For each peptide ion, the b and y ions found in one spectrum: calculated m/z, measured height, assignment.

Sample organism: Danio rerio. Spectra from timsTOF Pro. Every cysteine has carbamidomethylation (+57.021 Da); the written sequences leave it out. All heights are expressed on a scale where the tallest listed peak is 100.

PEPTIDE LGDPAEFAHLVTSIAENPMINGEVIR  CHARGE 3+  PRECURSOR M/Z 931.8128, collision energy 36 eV
(387.27 94) = y3,(514.78 46) = y9(2+),(516.31 51) = y4,(571.80 32) = y10(2+),(573.34 45) = y5,(583.27 18) = b6,(626.32 63) = b12(2+),(669.84 32) = b13(2+),(687.38 65) = y6,(726.38 75) = b14(2+),
(761.90 60) = b15(2+),(800.46 31) = y7,(801.38 65) = b8,(822.42 83) = y15(2+),(826.42 72) = b16(2+),(883.44 71) = b17(2+),(931.50 100) = y8,(1028.56 57) = y9,(1032.55 40) = y19(2+),(1106.08 49) = y20(2+),
(1142.60 34) = y10,(1150.59 14) = b11,(1251.64 60) = b12,(1271.64 42) = y11,(1342.68 92) = y12

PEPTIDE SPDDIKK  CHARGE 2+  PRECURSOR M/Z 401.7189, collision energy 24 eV
(275.21 21) = y2,(300.12 14) = b3,(388.29 34) = y3,(415.15 14) = b4,(503.32 25) = y4,(528.23 9) = b5,(618.35 100) = y5,(656.32 5) = b6,(715.40 40) = y6

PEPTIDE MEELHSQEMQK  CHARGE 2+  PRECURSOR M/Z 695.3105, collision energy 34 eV
(261.09 42) = b2,(275.17 35) = y2,(390.13 100) = b3,(406.21 54) = y3,(503.22 45) = b4,(535.25 22) = y4,(640.28 62) = b5,(663.31 35) = y5,(727.31 26) = b6,(750.35 84) = y6,
(855.37 42) = b7,(887.40 52) = y7,(984.41 13) = b8,(1000.49 79) = y8,(1115.45 28) = b9,(1129.53 36) = y9,(1258.57 10) = y10

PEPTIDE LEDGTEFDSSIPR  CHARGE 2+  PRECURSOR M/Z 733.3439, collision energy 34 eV
(243.13 89) = b2,(272.17 62) = y2,(358.16 64) = b3,(385.26 100) = y3,(415.18 29) = b4,(472.29 62) = y4,(516.23 60) = b5,(559.32 99) = y5,(645.27 54) = b6,(674.35 51) = y6,
(792.34 32) = b7,(821.42 36) = y7,(950.46 82) = y8,(1051.51 15) = y9,(1108.53 12) = y10,(1223.55 44) = y11

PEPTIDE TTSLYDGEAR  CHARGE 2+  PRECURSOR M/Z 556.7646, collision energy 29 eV
(246.16 93) = y2,(290.13 42) = b3,(403.22 41) = b4,(432.22 75) = y4,(547.25 100) = y5,(681.31 25) = b6,(710.31 79) = y6,(823.39 45) = y7,(910.43 68) = y8,(1011.47 10) = y9

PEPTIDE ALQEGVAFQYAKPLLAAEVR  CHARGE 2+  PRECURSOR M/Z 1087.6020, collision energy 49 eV
(274.19 9) = y2,(313.19 46) = b3,(442.23 28) = b4,(474.27 39) = y4,(499.25 29) = b5,(545.30 71) = y5,(598.32 60) = b6,(658.39 32) = y6,(669.36 10) = b7,(771.47 27) = y7,
(816.43 54) = b8,(868.53 100) = y8,(944.48 10) = b9,(996.62 53) = y9,(1067.66 24) = y10,(1107.55 62) = b10,(1178.58 38) = b11,(1230.72 23) = y11,(1358.78 32) = y12,(1505.85 21) = y13

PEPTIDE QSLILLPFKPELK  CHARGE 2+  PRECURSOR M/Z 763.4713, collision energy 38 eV
(216.10 19) = b2,(260.20 24) = y2,(329.18 10) = b3,(442.27 46) = b4,(486.29 27) = y4,(555.35 5) = b5,(614.39 5) = y5,(668.43 25) = b6,(761.46 7) = y6,(858.51 100) = y7,
(971.59 20) = y8,(1084.68 25) = y9,(1197.76 18) = y10,(1266.75 11) = b11,(1310.84 5) = y11

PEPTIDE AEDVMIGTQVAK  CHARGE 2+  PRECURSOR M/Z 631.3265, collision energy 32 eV
(201.09 26) = b2,(316.11 100) = b3,(317.22 12) = y3,(415.18 26) = b4,(445.28 27) = y4,(546.22 18) = b5,(546.32 13) = y5,(603.35 58) = y6,(659.31 8) = b6,(716.43 17) = y7,
(817.38 11) = b8,(847.47 8) = y8,(946.54 10) = y9,(1061.57 4) = y10

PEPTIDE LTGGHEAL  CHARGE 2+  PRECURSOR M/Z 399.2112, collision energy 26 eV
(203.14 28) = y2,(329.18 29) = b4,(332.18 20) = y3,(466.24 100) = b5,(469.24 18) = y4,(526.26 25) = y5,(583.28 6) = y6,(595.28 31) = b6,(666.32 49) = b7

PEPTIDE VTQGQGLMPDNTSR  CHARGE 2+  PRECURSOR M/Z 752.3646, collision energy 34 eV
(262.15 5) = y2,(329.18 16) = b3,(363.20 12) = y3,(386.20 41) = b4,(477.24 19) = y4,(514.26 32) = b5,(571.28 16) = b6,(592.27 6) = y5,(684.37 27) = b7,(689.32 100) = y6,
(815.41 38) = b8,(820.36 77) = y7,(933.45 16) = y8,(990.47 42) = y9,(1118.53 4) = y10,(1175.55 15) = y11,(1303.61 9) = y12

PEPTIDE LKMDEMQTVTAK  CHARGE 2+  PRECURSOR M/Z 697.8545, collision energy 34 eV
(242.19 100) = b2,(319.20 30) = y3,(373.23 16) = b3,(418.27 64) = y4,(488.25 37) = b4,(519.31 55) = y5,(617.30 14) = b5,(647.37 70) = y6,(748.34 27) = b6,(778.41 52) = y7,
(876.40 14) = b7,(907.46 45) = y8,(977.44 26) = b8,(1022.48 66) = y9,(1076.51 29) = b9,(1153.52 75) = y10,(1281.62 29) = y11